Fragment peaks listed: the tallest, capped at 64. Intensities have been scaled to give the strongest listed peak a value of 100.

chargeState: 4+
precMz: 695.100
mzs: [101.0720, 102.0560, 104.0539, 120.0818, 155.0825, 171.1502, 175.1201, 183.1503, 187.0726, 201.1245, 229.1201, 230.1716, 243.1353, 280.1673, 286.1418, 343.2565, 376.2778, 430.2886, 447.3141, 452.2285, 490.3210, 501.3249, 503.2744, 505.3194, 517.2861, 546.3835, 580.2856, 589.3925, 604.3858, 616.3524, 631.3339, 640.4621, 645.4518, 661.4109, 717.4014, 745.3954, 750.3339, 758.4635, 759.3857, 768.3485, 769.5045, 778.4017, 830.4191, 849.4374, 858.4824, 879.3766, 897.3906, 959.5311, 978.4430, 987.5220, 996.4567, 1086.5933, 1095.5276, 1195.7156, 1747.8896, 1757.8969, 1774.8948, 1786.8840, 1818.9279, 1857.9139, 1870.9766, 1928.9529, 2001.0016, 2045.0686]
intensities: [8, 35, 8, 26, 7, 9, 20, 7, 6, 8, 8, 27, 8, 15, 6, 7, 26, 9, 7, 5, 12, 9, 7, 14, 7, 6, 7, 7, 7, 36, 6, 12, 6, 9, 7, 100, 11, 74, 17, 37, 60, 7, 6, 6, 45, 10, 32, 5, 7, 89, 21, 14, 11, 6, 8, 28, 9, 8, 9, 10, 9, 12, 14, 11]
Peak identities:
y(1) +R: 175.1201
y(4) +AWA: 503.2744
y(5) +Q: 631.3339
y(6) +F: 778.4017
y(7) +A: 849.4374
y(16): 1747.8896
y(17) +A: 1818.9279
b(3) +[TMT6plex]-ASE: 517.2861
b(7): 759.3857
b(8) +A: 830.4191
b(17): 1786.8840
b(18) +A: 1857.9139
b(19) +A: 1928.9529
y(8)-NH3^2+: 452.2285
y(19)-H2O: 2001.0016
Q immonium: 101.0720
E immonium: 102.0560
F immonium: 120.0818
intact tag: 230.1716
Likeliest peptide: [TMT6plex]-ASEAGGGAEAATLRDEAAAAFQAWAR
Reliability: near certain
Formula: C116[13C]4H186N35[15N]O40; Theoretical neutral mass: 2776.3732 Da; Share of listed intensity explained: 22%; Backbone bonds with an ion: 12 of 25; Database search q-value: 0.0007; Protein: Bifunctional protein PutA (putA, Q0K5N3); Location: 1126-1151; Organism: Cupriavidus necator; Measured neutral mass: 2776.371 Da

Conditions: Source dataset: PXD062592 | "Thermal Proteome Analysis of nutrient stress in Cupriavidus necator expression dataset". The sample was prepared from Cupriavidus necator H16. Conditions of this sample: strain: H16; material: cells. The protease here was trypsin. These spectra were measured on Q Exactive. Processing: isotope clusters collapsed and converted to charge 1; other peaks left as measured.